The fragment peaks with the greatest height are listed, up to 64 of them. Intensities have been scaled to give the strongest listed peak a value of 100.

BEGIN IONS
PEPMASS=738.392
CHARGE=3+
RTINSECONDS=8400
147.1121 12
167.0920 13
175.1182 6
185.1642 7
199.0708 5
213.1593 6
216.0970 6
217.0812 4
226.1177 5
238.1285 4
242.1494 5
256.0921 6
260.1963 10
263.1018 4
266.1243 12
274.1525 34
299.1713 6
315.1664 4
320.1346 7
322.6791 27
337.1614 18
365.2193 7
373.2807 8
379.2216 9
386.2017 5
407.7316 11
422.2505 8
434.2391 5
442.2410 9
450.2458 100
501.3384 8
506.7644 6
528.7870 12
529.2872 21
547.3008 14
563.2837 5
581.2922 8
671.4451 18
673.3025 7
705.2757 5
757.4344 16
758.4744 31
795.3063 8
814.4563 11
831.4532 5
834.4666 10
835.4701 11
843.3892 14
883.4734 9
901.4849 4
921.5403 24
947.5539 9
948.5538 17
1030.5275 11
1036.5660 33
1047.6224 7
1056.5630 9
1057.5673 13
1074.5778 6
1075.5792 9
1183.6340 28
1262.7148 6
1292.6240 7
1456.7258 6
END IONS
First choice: (+57.02)-HAALPPLGSEFDYSGLQIIK 40%; or H(+57.02)AALPPLGSEFDYSGLQIIK 30%; or something else 30%
The site of the modification is ambiguous.
Observed mass: 2212.154 Da
Fragment annotation for the first candidate:
* 450.2458 = b4
* 274.1525 = b5 2+
* 1036.5660 = y9
* 758.4744 = y7
* 1183.6340 = y10
* 322.6791 = b6 2+
* 921.5403 = y8
* 529.2872 = b5-H2O
* 671.4451 = y6
* 337.1614 = b3
* 757.4344 = b7
* 547.3008 = b5
* 167.0920 = a1
* 147.1121 = y1
* 266.1243 = b2
* 814.4563 = b8
* 407.7316 = b8 2+
* 1030.5275 = b10
* 260.1963 = y2
* 379.2216 = b7 2+
* 883.4734 = b9-H2O
* 442.2410 = b9-H2O 2+
* 373.2807 = y3
* 501.3384 = y4
* 581.2922 = PPLGSE internal
* 422.2505 = a4
* 1292.6240 = b12
* 365.2193 = PPLG internal
* 1456.7258 = y13
* 299.1713 = GLQ internal
* 506.7644 = b10-H2O 2+
* 199.0708 = SE-H2O internal
* 242.1494 = LQ internal
* 386.2017 = SGLQ internal
* 217.0812 = SE internal
* 263.1018 = FD internal
* 901.4849 = b9
* 238.1285 = a2

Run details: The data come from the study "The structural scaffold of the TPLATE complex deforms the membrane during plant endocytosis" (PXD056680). The sample comes from Arabidopsis thaliana. The proteins had been digested by trypsin.